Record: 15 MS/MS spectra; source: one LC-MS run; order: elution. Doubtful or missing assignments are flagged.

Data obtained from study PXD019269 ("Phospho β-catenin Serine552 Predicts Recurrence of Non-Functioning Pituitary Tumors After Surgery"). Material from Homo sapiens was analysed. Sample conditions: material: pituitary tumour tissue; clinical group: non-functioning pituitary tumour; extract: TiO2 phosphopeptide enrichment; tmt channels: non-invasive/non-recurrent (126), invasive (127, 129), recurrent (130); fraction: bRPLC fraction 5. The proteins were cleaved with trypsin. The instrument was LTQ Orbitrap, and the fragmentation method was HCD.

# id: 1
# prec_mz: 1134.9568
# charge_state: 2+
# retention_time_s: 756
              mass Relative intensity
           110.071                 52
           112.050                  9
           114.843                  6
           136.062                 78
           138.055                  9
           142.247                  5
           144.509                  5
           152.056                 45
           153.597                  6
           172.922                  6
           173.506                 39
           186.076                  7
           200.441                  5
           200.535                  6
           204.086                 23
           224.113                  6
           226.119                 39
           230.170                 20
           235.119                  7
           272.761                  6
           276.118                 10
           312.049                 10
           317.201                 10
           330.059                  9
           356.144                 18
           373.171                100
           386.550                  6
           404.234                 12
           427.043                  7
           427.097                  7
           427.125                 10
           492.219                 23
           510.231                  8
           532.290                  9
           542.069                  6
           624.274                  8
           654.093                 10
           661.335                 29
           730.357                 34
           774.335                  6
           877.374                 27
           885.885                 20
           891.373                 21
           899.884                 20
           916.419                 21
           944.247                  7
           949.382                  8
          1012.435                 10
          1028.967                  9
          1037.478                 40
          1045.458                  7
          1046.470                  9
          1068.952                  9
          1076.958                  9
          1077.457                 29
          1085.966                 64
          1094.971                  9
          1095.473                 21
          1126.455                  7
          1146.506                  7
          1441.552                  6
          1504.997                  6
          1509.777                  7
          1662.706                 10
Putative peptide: [TMT6plex]-SSQES[Phospho]GEETGSQENHPQE
Estimated confidence: very strong
Matched intensity: 48% | Protein match: Secretogranin-1 (CHGB, P05060) | Species: Homo sapiens | Order taken from the database: S5-E8, T9-E13, Q17-E18
Explained peaks: imm. H 110.071 | int PQ 226.119 | tag ion 230.170 | int HP 235.119 | y2 276.118 | b1 317.201 | y3-NH3 356.144 | y3 373.171 | b2 404.234 | y4-H2O 492.219 | y4 510.231 | b3 532.290 | y5 624.274 | b4 661.335 | b5-H3PO4 730.357 | b15-H3PO4^2 899.884 | b7-H3PO4 916.419 | b17-H3PO4^2 1012.435 | b8-H3PO4 1045.458 | b8-H3PO4 M+1 1046.470 | precursor-H3PO4^2 1085.966 | y10 1126.455 | b9-H3PO4 1146.506

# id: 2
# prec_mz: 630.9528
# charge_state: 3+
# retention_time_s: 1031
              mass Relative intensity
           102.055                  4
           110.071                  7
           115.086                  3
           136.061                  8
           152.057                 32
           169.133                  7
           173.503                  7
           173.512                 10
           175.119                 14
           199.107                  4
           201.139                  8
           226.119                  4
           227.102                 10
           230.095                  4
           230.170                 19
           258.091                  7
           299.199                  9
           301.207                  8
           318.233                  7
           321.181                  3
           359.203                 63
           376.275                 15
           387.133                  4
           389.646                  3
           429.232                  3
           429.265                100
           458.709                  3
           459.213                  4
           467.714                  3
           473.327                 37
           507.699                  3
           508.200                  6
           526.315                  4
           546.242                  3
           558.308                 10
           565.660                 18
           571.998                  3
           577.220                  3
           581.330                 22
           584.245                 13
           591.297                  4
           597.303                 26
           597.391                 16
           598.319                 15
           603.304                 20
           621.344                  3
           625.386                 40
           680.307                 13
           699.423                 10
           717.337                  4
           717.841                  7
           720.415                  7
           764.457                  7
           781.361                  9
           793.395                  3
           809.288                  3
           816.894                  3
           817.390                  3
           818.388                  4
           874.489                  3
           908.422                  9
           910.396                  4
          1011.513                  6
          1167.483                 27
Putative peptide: [TMT6plex]-AQPVPC[Carbamidomethyl]ETHS[Phospho]DPSR picked at isotope +1
Estimated confidence: very strong
Matched intensity: 51% | Protein match: Major facilitator superfamily domain-containing protein 6 (MFSD6, Q6ZSS7) | Species: Homo sapiens | Order taken from the database: P5-E7, H9-D11, P12-S13
Explained peaks: imm. E 102.055 | imm. H 110.071 | y1 175.119 | int QP 226.119 | int PC[Carbamidomethyl]-CO 230.095 | tag ion 230.170 | int PC[Carbamidomethyl] 258.091 | b1 301.207 | y3 359.203 | int PC[Carbamidomethyl]E 387.133 | y6^2 389.646 | b2 429.265 | b3 526.315 | y10-H3PO4^2 584.245 | a4 597.391 | b4 625.386 | y6-H3PO4 680.307 | b11-H3PO4^2 717.337 | b11-H3PO4^2 M+1 717.841 | y7-H3PO4 781.361 | y8-H3PO4 910.396 | b7 1011.513 | y10-H3PO4 1167.483

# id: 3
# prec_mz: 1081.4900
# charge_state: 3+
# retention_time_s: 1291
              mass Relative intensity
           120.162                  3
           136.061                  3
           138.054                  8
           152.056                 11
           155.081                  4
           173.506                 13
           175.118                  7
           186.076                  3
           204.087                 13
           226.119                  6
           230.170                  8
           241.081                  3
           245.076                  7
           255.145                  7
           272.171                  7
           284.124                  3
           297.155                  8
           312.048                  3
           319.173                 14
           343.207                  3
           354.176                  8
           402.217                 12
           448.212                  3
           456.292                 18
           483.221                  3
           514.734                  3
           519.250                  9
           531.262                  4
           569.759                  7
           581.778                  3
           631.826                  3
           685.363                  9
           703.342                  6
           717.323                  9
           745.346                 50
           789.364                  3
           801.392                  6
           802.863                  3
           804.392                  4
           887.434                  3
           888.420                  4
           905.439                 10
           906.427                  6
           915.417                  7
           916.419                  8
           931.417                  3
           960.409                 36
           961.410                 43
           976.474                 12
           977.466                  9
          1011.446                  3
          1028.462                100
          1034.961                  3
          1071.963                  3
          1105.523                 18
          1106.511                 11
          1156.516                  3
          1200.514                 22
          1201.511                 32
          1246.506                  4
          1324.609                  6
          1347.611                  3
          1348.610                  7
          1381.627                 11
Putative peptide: [TMT6plex]-EQSETTAEGGQ[Deamidated]GQAQEGPAQPGEPEAEGSR
Estimated confidence: weak
Not ruled out: [TMT6plex]-EQSETTAEGGQGQ[Deamidated]AQEGPAQPGEPEAEGSR - very weak
The fragments leave the site open.
Protein match: Ras and Rab interactor 1 (RIN1, Q13671) | Species: Homo sapiens
Explained peaks (best match): int GP 155.081 | y1 175.118 | int QP 226.119 | tag ion 230.170 | int EGP 284.124 | int PAQ 297.155 | y3 319.173 | int GPAQ 354.176 | y4 448.212 | y10^2 514.734 | y5 519.250 | y11-H2O^2 569.759 | b4 703.342 | y7 745.346 | b5 804.392 | b6-H2O 887.434 | b6-NH3 888.420 | b6 905.439 | y9 931.417 | b7 976.474 | y10 1028.462 | b8 1105.523 | y11 1156.516 | y13 1324.609 | b11 1348.610 | y14 1381.627

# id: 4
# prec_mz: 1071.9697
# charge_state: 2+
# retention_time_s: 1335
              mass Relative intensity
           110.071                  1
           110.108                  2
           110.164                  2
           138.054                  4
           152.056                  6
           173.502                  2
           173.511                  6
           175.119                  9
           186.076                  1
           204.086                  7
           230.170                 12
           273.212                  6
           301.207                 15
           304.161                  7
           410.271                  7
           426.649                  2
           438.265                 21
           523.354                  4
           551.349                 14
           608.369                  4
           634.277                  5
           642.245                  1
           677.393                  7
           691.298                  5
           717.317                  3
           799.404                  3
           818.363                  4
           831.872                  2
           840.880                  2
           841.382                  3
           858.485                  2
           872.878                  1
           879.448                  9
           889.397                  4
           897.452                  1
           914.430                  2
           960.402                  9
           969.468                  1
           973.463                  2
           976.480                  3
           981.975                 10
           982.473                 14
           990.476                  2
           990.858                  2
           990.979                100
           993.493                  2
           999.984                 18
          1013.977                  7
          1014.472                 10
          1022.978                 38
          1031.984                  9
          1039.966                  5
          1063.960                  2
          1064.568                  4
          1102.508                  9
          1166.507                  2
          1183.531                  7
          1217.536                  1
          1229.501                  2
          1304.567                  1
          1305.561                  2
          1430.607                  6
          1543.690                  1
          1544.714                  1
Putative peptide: [TMT6plex]-AHLGS[Phospho]SDNVATM[Oxidation]SNEER
Estimated confidence: moderate
Not ruled out: [TMT6plex]-AHLGSS[Phospho]DNVATM[Oxidation]SNEER - very weak
The fragments leave the site open.
Protein match: Soluble lamin-associated protein of 75 kDa (FAM169A, Q9Y6X4) | Species: Homo sapiens
Explained peaks (best match): imm. H 110.071 | y1 175.119 | tag ion 230.170 | a1 273.212 | b1 301.207 | y2 304.161 | a2 410.271 | b2 438.265 | a3 523.354 | b3 551.349 | b4 608.369 | y5 634.277 | b5-H3PO4 677.393 | y6-CH4SO 717.317 | y7-CH4SO 818.363 | y16-H3PO4^2 872.878 | b7-H3PO4 879.448 | y8-CH4SO 889.397 | b8-H3PO4 993.493 | precursor-H3PO4^2 1022.978 | precursor-CH4SO^2 1039.966 | y10-CH4SO 1102.508 | y10 1166.507 | y11-CH4SO 1217.536 | y12-CH4SO 1304.567 | y12-CH4SO M+1 1305.561

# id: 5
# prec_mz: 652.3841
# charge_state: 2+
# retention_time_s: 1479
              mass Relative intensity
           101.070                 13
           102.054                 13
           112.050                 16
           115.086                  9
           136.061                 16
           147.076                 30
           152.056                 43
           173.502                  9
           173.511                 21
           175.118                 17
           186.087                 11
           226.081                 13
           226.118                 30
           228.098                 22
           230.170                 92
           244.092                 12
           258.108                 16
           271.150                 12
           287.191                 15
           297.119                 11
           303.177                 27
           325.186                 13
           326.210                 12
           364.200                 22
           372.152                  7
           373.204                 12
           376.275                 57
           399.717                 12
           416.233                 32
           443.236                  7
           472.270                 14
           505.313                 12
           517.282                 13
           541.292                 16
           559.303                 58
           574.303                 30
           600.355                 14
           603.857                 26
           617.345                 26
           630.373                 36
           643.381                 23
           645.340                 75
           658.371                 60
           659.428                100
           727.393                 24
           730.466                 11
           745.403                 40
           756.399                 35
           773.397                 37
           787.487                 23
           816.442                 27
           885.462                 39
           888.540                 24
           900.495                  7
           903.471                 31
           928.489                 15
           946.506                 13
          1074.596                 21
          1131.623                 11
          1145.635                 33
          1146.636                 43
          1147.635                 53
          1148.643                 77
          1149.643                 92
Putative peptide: [TMT6plex]-GETGAP[Oxidation]GLK[TMT6plex]
Estimated confidence: moderate
Explained peaks: imm. E 102.054 | tag ion 230.170 | b1 287.191 | y1 376.275 | b2 416.233 | b3 517.282 | b4 574.303 | a5 617.345 | precursor-H2O^2 643.381 | b5 645.340 | y4 659.428 | y5 730.466 | y6 787.487 | y7 888.540 | a8 900.495 | b8 928.489

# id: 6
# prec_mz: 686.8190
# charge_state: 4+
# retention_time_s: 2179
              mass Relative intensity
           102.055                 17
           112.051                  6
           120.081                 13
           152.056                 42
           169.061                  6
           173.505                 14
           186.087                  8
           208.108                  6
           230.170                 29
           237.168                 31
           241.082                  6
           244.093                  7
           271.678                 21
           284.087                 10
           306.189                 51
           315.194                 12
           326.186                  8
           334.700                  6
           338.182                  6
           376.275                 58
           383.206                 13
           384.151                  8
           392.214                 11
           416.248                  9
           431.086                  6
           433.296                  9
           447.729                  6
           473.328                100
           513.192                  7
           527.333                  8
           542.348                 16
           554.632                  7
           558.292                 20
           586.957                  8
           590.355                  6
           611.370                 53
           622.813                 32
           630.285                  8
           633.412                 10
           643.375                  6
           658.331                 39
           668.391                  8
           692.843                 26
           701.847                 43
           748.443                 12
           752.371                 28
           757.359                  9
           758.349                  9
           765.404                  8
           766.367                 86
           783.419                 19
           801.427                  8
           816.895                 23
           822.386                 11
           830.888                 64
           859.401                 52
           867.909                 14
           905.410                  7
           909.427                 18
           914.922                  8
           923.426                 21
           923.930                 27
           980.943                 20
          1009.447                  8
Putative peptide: [TMT6plex]-WLNSGRGDEASEEGQN[Deamidated]GSS[Phospho]PK[TMT6plex]
Estimated confidence: strong
Matched intensity: 61% | Protein match: Alpha-adducin (ADD1, P35611) | Species: Homo sapiens | Order taken from the database: L2-N3, S4-D8, S18-S19
Explained peaks: imm. E 102.055 | int GQ 186.087 | tag ion 230.170 | y2^2 237.168 | int QN[Deamidated] 244.093 | y3-H3PO4^2 271.678 | y4-H3PO4^2 315.194 | y1 376.275 | b1 416.248 | y2 473.328 | y3-H3PO4 542.348 | b8^2 558.292 | b9^2 622.813 | b3 643.375 | b10^2 658.331 | b11-H2O^2 692.843 | b11^2 701.847 | b12-H2O^2 757.359 | b12^2 766.367 | y6-H3PO4 801.427 | b13^2 830.888 | b14^2 859.401 | b15-NH3^2 914.922 | b15^2 923.426 | b15^2 M+1 923.930 | b16^2 980.943 | b17^2 1009.447

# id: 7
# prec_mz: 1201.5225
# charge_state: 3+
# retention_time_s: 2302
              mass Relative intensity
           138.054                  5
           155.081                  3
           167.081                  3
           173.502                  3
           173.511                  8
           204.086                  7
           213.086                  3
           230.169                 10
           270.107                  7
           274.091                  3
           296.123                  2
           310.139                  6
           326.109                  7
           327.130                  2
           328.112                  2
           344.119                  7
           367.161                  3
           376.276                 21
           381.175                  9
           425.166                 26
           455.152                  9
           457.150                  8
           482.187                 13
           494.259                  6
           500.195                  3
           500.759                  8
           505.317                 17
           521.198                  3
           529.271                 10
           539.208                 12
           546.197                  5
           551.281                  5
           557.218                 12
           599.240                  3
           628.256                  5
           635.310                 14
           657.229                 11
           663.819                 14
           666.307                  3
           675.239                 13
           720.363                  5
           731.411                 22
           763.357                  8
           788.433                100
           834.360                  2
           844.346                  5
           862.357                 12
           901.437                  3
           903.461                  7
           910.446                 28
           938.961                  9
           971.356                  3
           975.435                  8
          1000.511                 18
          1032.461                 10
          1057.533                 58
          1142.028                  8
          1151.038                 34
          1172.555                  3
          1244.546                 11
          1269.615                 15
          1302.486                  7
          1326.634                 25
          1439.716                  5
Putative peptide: GGGGDMAEPSEAGDAPPDDGPPGELGPDGPDGPEEK[TMT6plex]
Estimated confidence: strong
Matched intensity: 84% | Protein match: U1 small nuclear ribonucleoprotein 70 kDa (SNRNP70, P08621) | Species: Homo sapiens | Order taken from the database: G1-D5, M6-A7, P9-A15, P16-D19, P21-E24, P33-E34
Explained peaks: int GP 155.081 | int PD 213.086 | tag ion 230.169 | int DGP 270.107 | int PPD 310.139 | b5-H2O 326.109 | int GPDG 327.130 | int PDD 328.112 | b5 344.119 | int DGPP 367.161 | y1 376.276 | int DAPP 381.175 | int PPDD 425.166 | b6-H2O 457.150 | int PPDDG 482.187 | int PPGEL 494.259 | y7^2 500.759 | y2 505.317 | y8^2 529.271 | int PDGPDG 539.208 | b7 546.197 | int PPGELG 551.281 | int PSEAGD 557.218 | y10^2 635.310 | b8-H2O 657.229 | y11^2 663.819 | b8 675.239 | y12^2 720.363 | y4 731.411 | y5 788.433 | y16-H2O^2 901.437 | y6 903.461 | y16^2 910.446 | y17^2 938.961 | y7 1000.511 | y8 1057.533 | y21-H2O^2 1142.028 | y21^2 1151.038 | y9 1172.555 | y10 1269.615 | b15 1302.486 | y11 1326.634 | y12 1439.716

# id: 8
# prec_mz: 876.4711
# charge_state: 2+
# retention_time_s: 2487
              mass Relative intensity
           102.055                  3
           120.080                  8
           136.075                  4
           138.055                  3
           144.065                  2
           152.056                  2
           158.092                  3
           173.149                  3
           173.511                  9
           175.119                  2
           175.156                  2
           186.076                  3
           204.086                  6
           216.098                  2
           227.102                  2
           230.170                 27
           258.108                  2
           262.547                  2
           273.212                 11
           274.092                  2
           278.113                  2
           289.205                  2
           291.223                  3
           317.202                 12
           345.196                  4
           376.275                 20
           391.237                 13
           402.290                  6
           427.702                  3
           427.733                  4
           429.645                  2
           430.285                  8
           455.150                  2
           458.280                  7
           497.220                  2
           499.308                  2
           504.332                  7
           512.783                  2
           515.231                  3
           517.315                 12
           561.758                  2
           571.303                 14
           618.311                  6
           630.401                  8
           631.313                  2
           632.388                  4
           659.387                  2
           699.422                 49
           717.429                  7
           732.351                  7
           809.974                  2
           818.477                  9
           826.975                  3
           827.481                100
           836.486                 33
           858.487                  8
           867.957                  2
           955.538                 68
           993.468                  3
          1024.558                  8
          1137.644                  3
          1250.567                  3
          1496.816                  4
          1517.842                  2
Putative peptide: [TMT6plex]-SISLS[Phospho]PPEQQK[TMT6plex]
Estimated confidence: very strong
Matched intensity: 64% | Protein match: Arf-GAP with coiled-coil, ANK repeat and PH domain-containing protein 2 (ACAP2, Q15057) | Species: Homo sapiens | Order taken from the database: P7-E8
Explained peaks: imm. E 102.055 | int PE 227.102 | tag ion 230.170 | int EQ 258.108 | a1 289.205 | b1 317.202 | y1 376.275 | a2 402.290 | b2 430.285 | b3-H2O 499.308 | y2 504.332 | y7-H3PO4^2 512.783 | b3 517.315 | y8^2 618.311 | b4 630.401 | y3 632.388 | b5-H3PO4 699.422 | precursor-H3PO4^2 827.481 | y5 858.487 | precursor-NH3^2 867.957 | y6 955.538 | y7-H3PO4 1024.558 | y8-H3PO4 1137.644

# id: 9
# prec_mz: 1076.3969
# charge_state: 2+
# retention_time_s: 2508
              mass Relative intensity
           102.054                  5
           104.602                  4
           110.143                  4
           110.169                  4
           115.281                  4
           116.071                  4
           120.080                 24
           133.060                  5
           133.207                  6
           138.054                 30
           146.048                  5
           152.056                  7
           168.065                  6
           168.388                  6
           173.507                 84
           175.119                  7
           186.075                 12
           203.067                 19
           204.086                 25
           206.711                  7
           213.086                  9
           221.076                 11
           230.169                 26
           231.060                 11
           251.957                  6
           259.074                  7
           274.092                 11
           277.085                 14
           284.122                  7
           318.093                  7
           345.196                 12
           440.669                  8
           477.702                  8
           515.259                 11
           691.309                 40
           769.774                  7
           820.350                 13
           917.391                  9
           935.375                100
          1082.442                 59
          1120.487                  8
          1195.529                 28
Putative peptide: [TMT6plex]-DSGSDEDFLM[Oxidation]EDDDDSD
Estimated confidence: strong
Matched intensity: 55% | Protein match: Nuclear ubiquitous casein and cyclin-dependent kinase substrate 1 (NUCKS1, Q9H1E3) | Species: Homo sapiens | Order taken from the database: S2-D5, M10-D15, S16-D17
Explained peaks: imm. E 102.054 | imm. F 120.080 | y2-H2O 203.067 | y2 221.076 | tag ion 230.169 | int DD 231.060 | int M[Oxidation]E-H2O 259.074 | int M[Oxidation]E 277.085 | y3-H2O 318.093 | b1 345.196 | b5 691.309 | b6 820.350 | b7 935.375 | b8 1082.442 | b9 1195.529

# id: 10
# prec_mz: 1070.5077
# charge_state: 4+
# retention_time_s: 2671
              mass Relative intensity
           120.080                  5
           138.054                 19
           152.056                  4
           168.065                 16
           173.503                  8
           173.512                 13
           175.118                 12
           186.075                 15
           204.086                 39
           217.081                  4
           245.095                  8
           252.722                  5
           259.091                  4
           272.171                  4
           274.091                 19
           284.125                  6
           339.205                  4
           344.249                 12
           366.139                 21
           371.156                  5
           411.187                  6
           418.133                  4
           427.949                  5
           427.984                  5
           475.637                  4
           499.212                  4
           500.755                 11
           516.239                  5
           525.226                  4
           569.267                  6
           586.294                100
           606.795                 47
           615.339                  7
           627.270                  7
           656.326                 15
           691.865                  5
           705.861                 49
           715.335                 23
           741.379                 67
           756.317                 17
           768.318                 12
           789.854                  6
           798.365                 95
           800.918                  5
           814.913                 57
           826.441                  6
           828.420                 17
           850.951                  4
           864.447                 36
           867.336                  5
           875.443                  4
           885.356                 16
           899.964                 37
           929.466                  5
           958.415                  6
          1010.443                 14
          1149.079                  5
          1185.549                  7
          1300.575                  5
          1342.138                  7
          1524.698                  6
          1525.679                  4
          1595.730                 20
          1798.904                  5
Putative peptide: [TMT6plex]-GRGDGQEAPDVVAFVAPGESQQEEPPTDNQDIEPGQER picked at isotope +1
Estimated confidence: strong
Matched intensity: 68% | Protein match: P antigen family member 4 (PAGE4, O60829) | Species: Homo sapiens | Order taken from the database: G1-D4, G5-E7, P9-D10, P17-Q21, Q22-E24, P25-T27, N29-D31, P34-E37
Explained peaks: imm. F 120.080 | y1 175.118 | int ES 217.081 | int EE 259.091 | int APD 284.125 | int PGES 371.156 | int PPTD 411.187 | int PGESQ 499.212 | b8^2 500.755 | int PPTDN 525.226 | y5-NH3 569.267 | y5 586.294 | b10^2 606.795 | b4 615.339 | int PGESQQ 627.270 | b11^2 656.326 | b12^2 705.861 | y6 715.335 | b13^2 741.379 | y14-NH3^2 789.854 | y14^2 798.365 | b14^2 814.913 | y7 828.420 | b15^2 864.447 | b16^2 899.964 | b7 929.466 | b21^2 1149.079 | y10 1185.549 | y11 1300.575 | b24^2 1342.138 | y28-H2O^2 1524.698 | y14 1595.730

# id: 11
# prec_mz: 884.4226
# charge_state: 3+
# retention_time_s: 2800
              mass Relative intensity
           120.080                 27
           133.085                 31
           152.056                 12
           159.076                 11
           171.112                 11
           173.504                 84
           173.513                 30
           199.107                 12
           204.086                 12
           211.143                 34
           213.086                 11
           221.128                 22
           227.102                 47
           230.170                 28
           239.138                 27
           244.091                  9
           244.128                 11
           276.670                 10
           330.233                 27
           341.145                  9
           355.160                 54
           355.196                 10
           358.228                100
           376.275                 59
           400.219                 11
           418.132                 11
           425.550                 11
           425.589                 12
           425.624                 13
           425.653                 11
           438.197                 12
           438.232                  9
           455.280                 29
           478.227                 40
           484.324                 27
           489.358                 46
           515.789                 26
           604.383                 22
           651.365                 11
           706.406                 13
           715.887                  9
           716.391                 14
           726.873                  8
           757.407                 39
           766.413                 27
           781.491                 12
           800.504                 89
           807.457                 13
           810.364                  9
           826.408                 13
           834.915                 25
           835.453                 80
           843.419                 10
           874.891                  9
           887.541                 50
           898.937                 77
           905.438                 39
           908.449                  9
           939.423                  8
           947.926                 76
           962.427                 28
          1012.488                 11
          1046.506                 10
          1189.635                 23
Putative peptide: [TMT6plex]-GAPPPGEPGLSHS[Phospho]GSEQPEQTGLL
Estimated confidence: weak
Not ruled out: [TMT6plex]-GAPPPGEPGLSHSGS[Phospho]EQPEQTGLL - very weak; [TMT6plex]-GAPPPGEPGLS[Phospho]HSGSEQPEQTGLL - very weak
The fragments leave the site open.
Protein match: Basal cell adhesion molecule (BCAM, P50895) | Species: Homo sapiens
Explained peaks (best match): tag ion 230.170 | a2 330.233 | int GEPG 341.145 | int EQP 355.160 | int PGLS 355.196 | b2 358.228 | int QTGL 400.219 | int PGEPG 438.197 | b3 455.280 | int PPPGE 478.227 | b6 706.406 | b14-H3PO4^2 726.873 | y7 757.407 | a7 807.457 | b15-H2O^2 810.364 | b16-H3PO4^2 834.915 | b7 835.453 | b16-H2O^2 874.891 | b17-H3PO4^2 898.937 | b17-NH3^2 939.423 | b17^2 947.926 | b11 1189.635

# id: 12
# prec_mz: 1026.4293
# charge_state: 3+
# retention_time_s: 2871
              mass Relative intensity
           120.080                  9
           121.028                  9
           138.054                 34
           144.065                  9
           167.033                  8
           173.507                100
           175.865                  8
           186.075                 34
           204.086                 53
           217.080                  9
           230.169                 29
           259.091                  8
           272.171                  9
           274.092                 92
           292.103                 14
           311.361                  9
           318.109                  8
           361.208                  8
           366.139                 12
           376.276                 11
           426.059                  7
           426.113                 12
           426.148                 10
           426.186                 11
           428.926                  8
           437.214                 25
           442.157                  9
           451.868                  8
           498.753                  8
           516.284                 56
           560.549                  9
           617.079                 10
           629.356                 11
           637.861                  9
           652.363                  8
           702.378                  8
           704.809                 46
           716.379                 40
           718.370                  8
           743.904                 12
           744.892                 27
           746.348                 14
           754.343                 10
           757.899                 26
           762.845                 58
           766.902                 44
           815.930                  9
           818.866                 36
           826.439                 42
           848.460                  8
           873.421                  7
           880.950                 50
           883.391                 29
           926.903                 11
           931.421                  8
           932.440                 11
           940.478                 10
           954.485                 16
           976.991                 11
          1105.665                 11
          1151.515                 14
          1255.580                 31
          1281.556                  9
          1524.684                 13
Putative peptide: [TMT6plex]-RQDEDYDEQVEESLQDEDDNDVY
Estimated confidence: moderate
Explained peaks: tag ion 230.169 | b5^2 437.214 | b3 629.356 | b9^2 704.809 | b10^2 754.343 | b11^2 818.866 | b5 873.421 | b12^2 883.391 | b13^2 926.903 | b7 1151.515

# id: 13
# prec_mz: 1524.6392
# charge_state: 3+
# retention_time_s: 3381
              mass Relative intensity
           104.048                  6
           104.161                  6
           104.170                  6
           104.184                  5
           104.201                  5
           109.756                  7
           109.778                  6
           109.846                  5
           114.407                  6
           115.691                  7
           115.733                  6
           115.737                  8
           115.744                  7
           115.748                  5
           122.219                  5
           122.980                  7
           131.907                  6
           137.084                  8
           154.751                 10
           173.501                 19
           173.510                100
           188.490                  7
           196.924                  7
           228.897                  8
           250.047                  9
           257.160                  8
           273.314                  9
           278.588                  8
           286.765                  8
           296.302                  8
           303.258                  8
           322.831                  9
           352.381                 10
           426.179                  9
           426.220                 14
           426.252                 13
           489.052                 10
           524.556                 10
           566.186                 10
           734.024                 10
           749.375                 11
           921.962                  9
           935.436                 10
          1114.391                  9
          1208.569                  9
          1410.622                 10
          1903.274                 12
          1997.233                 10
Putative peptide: [TMT6plex]-TQSYPTDWSDDESNNPFSSTDANGDSNPFDDDATSGTEVR picked at isotope +1
Estimated confidence: weak
Explained peaks: y2-NH3 257.160 | y7 749.375 | y9 935.436 | b8 1208.569 | b10 1410.622

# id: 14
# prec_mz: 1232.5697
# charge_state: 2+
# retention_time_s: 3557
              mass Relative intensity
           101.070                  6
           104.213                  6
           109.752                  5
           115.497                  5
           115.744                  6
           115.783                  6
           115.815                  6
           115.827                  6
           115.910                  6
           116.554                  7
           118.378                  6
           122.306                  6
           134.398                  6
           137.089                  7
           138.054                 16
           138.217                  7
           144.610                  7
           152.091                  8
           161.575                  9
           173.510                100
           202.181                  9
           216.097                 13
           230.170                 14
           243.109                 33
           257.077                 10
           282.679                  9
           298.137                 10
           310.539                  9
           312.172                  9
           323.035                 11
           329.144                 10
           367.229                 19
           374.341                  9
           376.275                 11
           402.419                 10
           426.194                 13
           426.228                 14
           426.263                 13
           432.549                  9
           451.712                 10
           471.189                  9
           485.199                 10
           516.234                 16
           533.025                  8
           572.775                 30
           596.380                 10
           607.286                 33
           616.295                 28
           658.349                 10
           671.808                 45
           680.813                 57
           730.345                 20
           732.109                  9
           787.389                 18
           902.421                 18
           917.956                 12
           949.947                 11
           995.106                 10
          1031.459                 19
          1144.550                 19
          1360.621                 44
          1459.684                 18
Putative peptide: [TMT6plex]-HSGFEDELSEVLENQSSQAE
Estimated confidence: strong
Matched intensity: 36% | Protein match: Chromogranin-A (CHGA, P10645) | Species: Homo sapiens | Order taken from the database: S2-F4, S9-E10, L12-E20
Explained peaks: imm. Q 101.070 | tag ion 230.170 | y3-H2O 329.144 | b1 367.229 | a2 426.263 | b4 658.349 | b10-H2O^2 671.808 | b10^2 680.813 | b11^2 730.345 | b5 787.389 | b6 902.421 | b7 1031.459 | b8 1144.550 | b10 1360.621 | b11 1459.684

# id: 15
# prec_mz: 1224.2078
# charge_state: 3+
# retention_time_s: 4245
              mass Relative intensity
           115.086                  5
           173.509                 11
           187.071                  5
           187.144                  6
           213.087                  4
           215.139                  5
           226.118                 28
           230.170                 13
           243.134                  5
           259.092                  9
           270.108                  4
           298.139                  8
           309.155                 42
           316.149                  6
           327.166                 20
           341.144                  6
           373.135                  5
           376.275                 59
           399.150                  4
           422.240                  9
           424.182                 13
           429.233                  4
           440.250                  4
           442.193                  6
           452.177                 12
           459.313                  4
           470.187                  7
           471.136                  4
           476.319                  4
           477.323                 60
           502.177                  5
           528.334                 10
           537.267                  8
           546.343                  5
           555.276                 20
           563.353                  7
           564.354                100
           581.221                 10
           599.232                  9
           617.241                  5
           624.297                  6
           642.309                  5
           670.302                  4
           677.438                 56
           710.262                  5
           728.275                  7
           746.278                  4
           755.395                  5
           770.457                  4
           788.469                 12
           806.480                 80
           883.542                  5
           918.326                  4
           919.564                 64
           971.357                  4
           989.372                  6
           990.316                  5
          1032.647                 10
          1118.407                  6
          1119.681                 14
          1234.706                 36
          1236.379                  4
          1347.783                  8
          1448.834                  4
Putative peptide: EAEGTEEGGEEEDDEEM[Oxidation]DPQTIDSLIELSTK[TMT6plex]
Estimated confidence: moderate
Not ruled out: EAEGTEEGGEEEDDEEMDP[Oxidation]QTIDSLIELSTK[TMT6plex] - very weak
The fragments leave the site open.
Protein match: Neurosecretory protein VGF (VGF, O15240) | Species: Homo sapiens
Explained peaks (best match): int EG 187.071 | int TI-CO 187.144 | int DP 213.087 | int TI 215.139 | int PQ 226.118 | tag ion 230.170 | int IE 243.134 | int EE 259.092 | int IDS-H2O 298.139 | int PQT-H2O 309.155 | int IDS 316.149 | int PQT 327.166 | int DPQ 341.144 | int EEGG 373.135 | y1 376.275 | int IDSL 429.233 | int PQTI 440.250 | int DPQT 442.193 | y2-H2O 459.313 | b5-H2O 470.187 | y2 477.323 | y3-H2O 546.343 | int PQTID 555.276 | y3 564.354 | b6-H2O 599.232 | b6 617.241 | int PQTIDS 642.309 | y4 677.438 | b7-H2O 728.275 | b7 746.278 | y5-H2O 788.469 | y5 806.480 | y6 919.564 | b10-H2O 971.357 | b10 989.372 | y7 1032.647 | b11 1118.407 | y8 1119.681 | y9 1234.706 | y10 1347.783 | y11 1448.834